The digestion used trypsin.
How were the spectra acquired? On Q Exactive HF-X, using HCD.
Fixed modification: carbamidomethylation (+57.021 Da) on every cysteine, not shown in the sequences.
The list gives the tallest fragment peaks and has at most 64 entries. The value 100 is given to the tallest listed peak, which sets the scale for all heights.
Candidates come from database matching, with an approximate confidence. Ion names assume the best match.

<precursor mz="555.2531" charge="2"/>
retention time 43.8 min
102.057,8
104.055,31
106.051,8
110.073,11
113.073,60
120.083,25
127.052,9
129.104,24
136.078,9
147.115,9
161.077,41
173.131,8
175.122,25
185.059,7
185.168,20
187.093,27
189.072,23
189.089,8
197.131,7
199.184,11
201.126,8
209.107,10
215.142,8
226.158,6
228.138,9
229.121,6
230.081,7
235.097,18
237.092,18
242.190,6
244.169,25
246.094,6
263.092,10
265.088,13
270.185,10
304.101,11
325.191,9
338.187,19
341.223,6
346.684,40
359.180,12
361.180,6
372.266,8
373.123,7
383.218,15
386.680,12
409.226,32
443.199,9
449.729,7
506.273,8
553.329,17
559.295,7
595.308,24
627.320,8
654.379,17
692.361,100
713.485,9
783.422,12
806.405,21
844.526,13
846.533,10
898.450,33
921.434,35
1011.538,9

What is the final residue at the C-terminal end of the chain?
Arginine, i.e. R.

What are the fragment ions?
* 692.361 = y5
* 161.077 = a2
* 346.684 = y5 2+
* 921.434 = y7
* 409.226 = y3
* 104.055 = Imm-M
* 175.122 = y1
* 595.308 = y4
* 189.072 = b2
* 806.405 = y6
* 338.187 = y2
* 304.101 = b3
* 136.078 = Imm-Y

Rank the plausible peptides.
GMDNPWAYR
Match probability: 0.99
Other contenders: none close

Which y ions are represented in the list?
y1, y2, y3, y4, y5, y6 and y7.